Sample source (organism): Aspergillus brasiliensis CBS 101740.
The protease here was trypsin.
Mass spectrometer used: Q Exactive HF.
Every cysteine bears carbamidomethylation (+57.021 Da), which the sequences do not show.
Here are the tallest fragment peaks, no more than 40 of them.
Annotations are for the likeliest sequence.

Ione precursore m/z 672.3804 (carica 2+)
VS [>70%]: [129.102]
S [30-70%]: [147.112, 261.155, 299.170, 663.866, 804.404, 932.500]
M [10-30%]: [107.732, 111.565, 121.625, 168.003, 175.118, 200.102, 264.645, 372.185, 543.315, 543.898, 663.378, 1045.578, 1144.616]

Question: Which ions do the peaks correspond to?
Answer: 147.112 (y1 +K) | 261.155 (y2 +N) | 804.404 (y7) | 932.500 (y8 +K) | 1045.578 (y9 +I) | 200.102 (b2 +QA) | 299.170 (b3 +V) | 129.102 (y1-H2O) | 372.185 (y3-H2O) | 663.378 (parent-H2O^2+) | 663.866 (parent-NH3^2+)

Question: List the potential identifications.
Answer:
#1 QAVIKETAIENK (high)

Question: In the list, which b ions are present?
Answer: b2 and b3.

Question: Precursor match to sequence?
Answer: +0.5 ppm, based on a calculated m/z of 672.3801.